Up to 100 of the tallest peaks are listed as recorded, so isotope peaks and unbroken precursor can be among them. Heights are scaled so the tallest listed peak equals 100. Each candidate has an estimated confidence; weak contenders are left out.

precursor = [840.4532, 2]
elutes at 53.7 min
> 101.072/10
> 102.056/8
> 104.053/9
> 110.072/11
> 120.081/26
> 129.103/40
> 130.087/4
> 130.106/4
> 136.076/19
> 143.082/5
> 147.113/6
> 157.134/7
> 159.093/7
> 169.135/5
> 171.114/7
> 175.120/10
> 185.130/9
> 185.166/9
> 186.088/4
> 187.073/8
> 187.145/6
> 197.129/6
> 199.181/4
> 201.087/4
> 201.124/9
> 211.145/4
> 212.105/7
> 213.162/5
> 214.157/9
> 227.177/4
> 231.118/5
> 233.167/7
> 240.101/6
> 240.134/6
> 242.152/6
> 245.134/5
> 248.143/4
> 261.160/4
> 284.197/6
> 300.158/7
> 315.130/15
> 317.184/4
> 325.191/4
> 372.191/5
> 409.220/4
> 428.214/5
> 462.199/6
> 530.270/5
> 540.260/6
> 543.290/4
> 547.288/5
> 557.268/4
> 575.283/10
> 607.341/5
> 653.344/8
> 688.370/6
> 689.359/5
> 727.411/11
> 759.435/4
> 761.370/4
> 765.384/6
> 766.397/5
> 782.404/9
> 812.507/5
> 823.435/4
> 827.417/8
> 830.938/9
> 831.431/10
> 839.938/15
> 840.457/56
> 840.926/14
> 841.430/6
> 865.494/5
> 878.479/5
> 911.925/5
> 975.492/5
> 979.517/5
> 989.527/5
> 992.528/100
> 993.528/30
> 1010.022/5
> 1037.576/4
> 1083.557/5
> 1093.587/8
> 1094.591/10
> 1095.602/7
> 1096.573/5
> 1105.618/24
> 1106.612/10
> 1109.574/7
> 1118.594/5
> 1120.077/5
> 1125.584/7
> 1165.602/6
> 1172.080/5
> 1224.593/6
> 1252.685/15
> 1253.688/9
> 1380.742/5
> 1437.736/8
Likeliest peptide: IGEQFLPLEIMFSR (confidence 99%)
Formula: C78H122N18O21S
Theoretical neutral mass: 1678.8753 Da
Mass error: +9.9 ppm
Protein: DNA polymerase (dnaB, Q6M091)
Protein positions: 330-343
Species: Methanococcus maripaludis
Residues whose order the peaks leave open: I1-G2, P7-L8, F12-S13
Fragment annotation: 101.072 immonium Q, 102.056 immonium E, 104.053 immonium M, 120.081 immonium F, 171.114 b2, 175.120 y1, 300.158 b3, 315.130 GEQ internal, 409.220 y3, 428.214 b4, 462.199 GEQF internal, 540.260 y4, 547.288 a5, 557.268 b5-H2O, 575.283 b5, 653.344 y5, 688.370 b6, 782.404 y6, 975.492 y8-NH3, 992.528 y8, 993.528 y8 M+1, 1105.618 y9, 1106.612 y9 M+1, 1252.685 y10, 1253.688 y10 M+1, 1380.742 y11

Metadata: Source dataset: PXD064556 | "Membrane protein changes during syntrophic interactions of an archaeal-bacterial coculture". The study's record names Nitratidesulfovibrio vulgaris str. Hildenborough and Methanococcus maripaludis S2. The digest was prepared with trypsin. Spectra from Orbitrap Exploris 480, fragmentation method HCD.